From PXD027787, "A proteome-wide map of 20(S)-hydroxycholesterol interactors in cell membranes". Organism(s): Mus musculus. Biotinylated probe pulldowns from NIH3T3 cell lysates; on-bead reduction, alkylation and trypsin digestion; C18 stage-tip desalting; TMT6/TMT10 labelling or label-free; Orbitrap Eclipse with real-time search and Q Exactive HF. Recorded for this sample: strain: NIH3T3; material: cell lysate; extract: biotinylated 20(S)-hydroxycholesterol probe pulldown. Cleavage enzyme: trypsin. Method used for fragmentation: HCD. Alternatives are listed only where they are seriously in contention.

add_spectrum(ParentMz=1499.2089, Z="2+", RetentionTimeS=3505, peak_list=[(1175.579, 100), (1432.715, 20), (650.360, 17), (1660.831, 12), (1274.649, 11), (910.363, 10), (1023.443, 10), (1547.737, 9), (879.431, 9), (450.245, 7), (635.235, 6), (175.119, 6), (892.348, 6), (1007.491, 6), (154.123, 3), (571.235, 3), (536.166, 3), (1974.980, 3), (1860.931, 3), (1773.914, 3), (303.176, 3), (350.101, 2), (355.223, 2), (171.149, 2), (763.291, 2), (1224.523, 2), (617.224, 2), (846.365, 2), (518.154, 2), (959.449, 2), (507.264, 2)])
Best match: DASDM(ox)VQFINSILDGTVPAQGGDSIFQR
Reliability: strong
Elemental formula: C128H201N35O46S
Cleavages seen: 18 of 27
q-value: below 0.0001
Protein's organism: Mus musculus
Neutral mass: 2996.403 Da
Labelled peaks: 175.119: y1; 303.176: y2; 350.101: int SDM(ox); 450.245: y3; 518.154: b5-H2O; 536.166: b5; 571.235: b6-CH4SO; 617.224: b6-H2O; 635.235: b6; 650.360: y5; 763.291: b7; 846.365: b8-CH4SO; 879.431: y8; 892.348: b8-H2O; 910.363: b8; 959.449: b9-CH4SO; 1007.491: y9; 1023.443: b9; 1175.579: y11; 1224.523: b11; 1274.649: y12; 1432.715: y14; 1547.737: y15; 1660.831: y16; 1773.914: y17; 1860.931: y18; 1974.980: y19